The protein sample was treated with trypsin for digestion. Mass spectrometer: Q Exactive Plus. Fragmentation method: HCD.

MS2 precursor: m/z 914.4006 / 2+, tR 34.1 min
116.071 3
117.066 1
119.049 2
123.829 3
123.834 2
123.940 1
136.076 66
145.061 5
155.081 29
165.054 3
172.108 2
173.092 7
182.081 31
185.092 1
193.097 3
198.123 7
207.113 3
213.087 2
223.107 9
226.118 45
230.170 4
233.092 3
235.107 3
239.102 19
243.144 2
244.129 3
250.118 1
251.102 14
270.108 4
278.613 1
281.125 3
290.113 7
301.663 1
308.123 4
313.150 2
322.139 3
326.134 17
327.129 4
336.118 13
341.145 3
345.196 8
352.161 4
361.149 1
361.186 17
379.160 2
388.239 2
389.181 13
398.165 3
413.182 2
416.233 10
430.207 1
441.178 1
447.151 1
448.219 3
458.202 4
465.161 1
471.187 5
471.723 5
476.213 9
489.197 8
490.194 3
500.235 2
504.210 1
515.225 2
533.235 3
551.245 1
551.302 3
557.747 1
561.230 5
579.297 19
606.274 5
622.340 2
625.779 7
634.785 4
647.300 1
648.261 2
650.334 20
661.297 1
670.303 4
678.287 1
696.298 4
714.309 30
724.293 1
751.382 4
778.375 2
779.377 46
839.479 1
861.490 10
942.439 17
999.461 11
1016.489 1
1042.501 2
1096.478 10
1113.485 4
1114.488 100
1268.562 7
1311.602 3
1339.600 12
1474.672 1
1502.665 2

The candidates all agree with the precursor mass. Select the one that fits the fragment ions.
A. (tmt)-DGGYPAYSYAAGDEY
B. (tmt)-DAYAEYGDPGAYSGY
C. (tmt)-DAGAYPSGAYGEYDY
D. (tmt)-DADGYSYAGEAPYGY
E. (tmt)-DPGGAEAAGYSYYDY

Option: B; peptide: (tmt)-DAYAEYGDPGAYSGY.

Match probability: 99%
Labelled peaks:
mz,ion
117.07,int(SG-CO)
136.08,Y immonium
145.06,int(SG)
155.08,int(PG)
182.08,y1
185.09,int(DP-CO)
207.11,int(AY-CO)
213.09,int(DP)
223.11,int(YS-CO)
226.12,int(PGA)
230.17,whole tag
233.09,int(YS-H2O)
235.11,int(AY)
239.10,y2
251.10,int(YS)
270.11,int(GDP)
308.12,y3-H2O
322.14,int(AYS)
326.13,y3
327.13,int(GDPG)
336.12,int(YGD)
341.15,int(DPGA)
345.20,b1
379.16,int(GAYS)
388.24,a2
389.18,int(PGAY)
416.23,b2
465.16,int(EYGD)
471.19,y4-H2O
476.21,int(PGAYS)
489.20,y4
533.24,int(PGAYSG)
551.30,a3
579.30,b3
622.34,a4
650.33,b4
696.30,y7-H2O
714.31,y7
751.38,a5
779.38,b5
942.44,b6
999.46,b7
1096.48,b8-H2O
1114.49,b8
1268.56,b10
1311.60,a11
1339.60,b11
1474.67,a12
1502.67,b12